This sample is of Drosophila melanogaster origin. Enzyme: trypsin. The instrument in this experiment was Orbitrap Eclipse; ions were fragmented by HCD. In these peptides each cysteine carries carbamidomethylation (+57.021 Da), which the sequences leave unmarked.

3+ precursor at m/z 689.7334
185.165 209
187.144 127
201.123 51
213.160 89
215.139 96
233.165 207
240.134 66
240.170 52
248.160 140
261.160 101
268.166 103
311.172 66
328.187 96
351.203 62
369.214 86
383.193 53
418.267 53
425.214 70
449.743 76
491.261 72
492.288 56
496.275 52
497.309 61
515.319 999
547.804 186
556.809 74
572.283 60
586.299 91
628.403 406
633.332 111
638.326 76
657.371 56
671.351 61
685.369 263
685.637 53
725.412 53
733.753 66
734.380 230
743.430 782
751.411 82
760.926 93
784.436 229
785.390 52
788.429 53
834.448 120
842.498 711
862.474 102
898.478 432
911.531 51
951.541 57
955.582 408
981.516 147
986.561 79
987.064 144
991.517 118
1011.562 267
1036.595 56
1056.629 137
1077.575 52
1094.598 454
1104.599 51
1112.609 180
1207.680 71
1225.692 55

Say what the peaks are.
248.160 y2; 418.267 y4; 515.319 y5; 628.403 y6; 743.430 y7; 842.498 y8; 955.582 y9; 1056.629 y10; 261.160 b2; 586.299 b5; 685.369 b6; 784.436 b7; 898.478 b8; 449.743 b8^2+; 1011.562 b9; 1112.609 b10; 556.809 b10^2+; 1225.692 b11; 201.123 y4-NH3^2+; 497.309 y5-H2O; 1094.598 b10-H2O; 547.804 b10-H2O^2+; 1207.680 b11-H2O; 233.165 a2; 657.371 a6; 185.165 internal LV-CO; 187.144 internal LT-CO; 213.160 internal LV; 215.139 internal LT; 268.166 internal LPG; 328.187 internal LVD; 369.214 internal PGIT; 383.193 internal DLPG; 425.214 internal STHV

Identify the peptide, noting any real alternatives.
1) IFSTHVVNLTLVDLPGITK [confident]

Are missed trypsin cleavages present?
Zero missed sites.